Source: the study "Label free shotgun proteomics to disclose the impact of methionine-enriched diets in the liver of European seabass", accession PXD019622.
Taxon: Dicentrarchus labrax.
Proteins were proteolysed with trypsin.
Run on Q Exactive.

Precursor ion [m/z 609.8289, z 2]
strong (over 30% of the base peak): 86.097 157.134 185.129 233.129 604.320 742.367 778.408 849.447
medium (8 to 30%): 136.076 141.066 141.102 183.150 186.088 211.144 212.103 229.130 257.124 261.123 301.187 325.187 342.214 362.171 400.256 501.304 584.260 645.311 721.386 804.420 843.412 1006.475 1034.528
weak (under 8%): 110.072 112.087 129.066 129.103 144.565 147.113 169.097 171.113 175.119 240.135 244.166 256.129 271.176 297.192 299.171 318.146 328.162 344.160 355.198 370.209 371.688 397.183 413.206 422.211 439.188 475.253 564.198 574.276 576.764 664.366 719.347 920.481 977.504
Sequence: ALGGAAGGYTVGPK - confident, 99%
Elemental formula: C54H87N15O17
Cleavages seen: 12 of 13
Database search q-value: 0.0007
Organism: Dicentrarchus labrax
Observed mass: 1217.643 Da
Order taken from the database: A1-L2
Labelled peaks: 86.097 [Imm-L/I] | 129.066 [int. GA] | 129.103 [y1-H2O] | 136.076 [Imm-Y] | 147.113 [y1] | 157.134 [a2] | 171.113 [int. LG] | 185.129 [b2] | 186.088 [int. GGA] | 244.166 [y2] | 257.124 [int. GGAA] | 271.176 [a4] | 299.171 [b4] | 301.187 [y3] | 342.214 [a5] | 355.198 [int. TVGP] | 370.209 [b5] | 400.256 [y4] | 501.304 [y5] | 664.366 [y6] | 721.386 [y7] | 778.408 [y8] | 849.447 [y9] | 920.481 [y10] | 977.504 [y11] | 1034.528 [y12]